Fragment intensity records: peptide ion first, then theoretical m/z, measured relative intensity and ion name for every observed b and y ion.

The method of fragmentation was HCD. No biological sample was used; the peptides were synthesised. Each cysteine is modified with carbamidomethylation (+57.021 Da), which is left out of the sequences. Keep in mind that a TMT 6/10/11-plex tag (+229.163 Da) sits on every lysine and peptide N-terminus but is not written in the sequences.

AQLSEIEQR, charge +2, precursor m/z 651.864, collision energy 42
175.119	669	y_1
301.207	440	b_1
303.178	999	y_2
429.266	420	b_2
432.220	50	y_3
542.350	180	b_3
545.304	150	y_4
629.382	160	b_4
674.347	20	y_5
758.425	420	b_5
761.379	80	y_6
871.509	90	b_6
874.463	50	y_7
1000.551	70	b_7
1002.521	50	y_8

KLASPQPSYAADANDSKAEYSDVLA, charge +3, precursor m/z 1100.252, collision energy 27
203.139	166	y_2
350.760	33	b_2++
386.278	100	b_3++
429.794	166	b_4++
542.350	966	b_6++
587.428	33	b_1
590.876	67	b_7++
634.392	433	b_8++
667.330	33	y_6
715.924	533	b_9++
751.443	866	b_10++
771.549	100	b_3
786.961	666	b_11++
844.475	999	b_12++
858.581	233	b_4
879.993	400	b_13++
937.015	166	b_14++
994.528	799	b_15++
1038.044	33	b_16++
1083.693	666	b_6
1108.531	200	y_19++
1216.673	200	b_17++
1221.087	33	y_21++
1252.192	133	b_18++
1267.777	33	b_8
1311.699	133	y_10
1316.713	233	b_19++
1398.245	67	b_20++
1441.761	33	b_21++
1499.274	33	b_22++
1540.769	67	y_12
1548.808	67	b_23++
1726.833	33	y_14

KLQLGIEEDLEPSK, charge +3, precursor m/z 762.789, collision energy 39
280.684	90	y_3++
294.218	40	b_1++
350.760	70	b_2++
376.276	380	y_1
414.789	340	b_3++
463.308	220	y_2
471.331	180	b_4++
499.842	529	b_5++
556.384	250	b_6++
560.361	999	y_3
587.428	80	b_1
620.905	250	b_7++
685.426	130	b_8++
689.403	180	y_4
700.512	40	b_2
742.940	839	b_9++
799.482	60	b_10++
802.487	90	y_5
828.571	70	b_3
864.003	90	b_11++
917.514	80	y_6
941.655	30	b_4
998.676	60	b_5
1046.557	40	y_7
1111.760	30	b_6
1175.599	30	y_8

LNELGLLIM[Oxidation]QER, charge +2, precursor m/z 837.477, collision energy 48
175.119	739	y_1
304.162	120	y_2
343.254	470	b_1
432.220	190	y_3
457.297	420	b_2
586.340	719	b_3
699.424	270	b_4
756.445	999	b_5
869.529	490	b_6
982.613	160	b_7
1095.698	10	b_8

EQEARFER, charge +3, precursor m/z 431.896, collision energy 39
175.119	470	y_1
226.119	30	y_3++
304.162	110	y_2
339.688	999	y_5++
359.213	270	b_1
404.209	30	y_6++
422.230	130	b_5++
451.230	350	y_3
468.238	160	y_7++
487.271	400	b_2
495.764	40	b_6++
560.285	160	b_7++
616.314	360	b_3
678.368	10	y_5
687.351	40	b_4

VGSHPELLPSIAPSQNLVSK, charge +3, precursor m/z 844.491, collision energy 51
305.679	350	b_4++
329.239	200	b_1
354.206	50	b_5++
376.276	210	y_1
386.260	270	b_2
418.727	569	b_6++
463.308	340	y_2
473.292	789	b_3
475.269	100	b_7++
531.811	10	b_8++
562.376	170	y_3
580.337	40	b_9++
610.351	999	b_4
675.460	50	y_4
707.404	20	b_5
789.503	30	y_5
836.446	140	b_6
949.530	40	b_7
1062.615	20	b_8

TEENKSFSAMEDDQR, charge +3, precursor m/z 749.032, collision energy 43
175.119	250	y_1
303.178	999	y_2
331.218	70	b_1
418.204	150	y_3
460.260	80	b_2
530.806	60	b_5++
533.231	40	y_4
574.322	50	b_6++
589.303	80	b_3
647.856	40	b_7++
662.274	20	y_5
691.372	90	b_8++
703.346	50	b_4
726.890	60	b_9++
792.411	10	b_10++
793.315	20	y_6
864.352	20	y_7
914.445	10	b_12++
951.384	30	y_8
1098.452	20	y_9
1185.484	20	y_10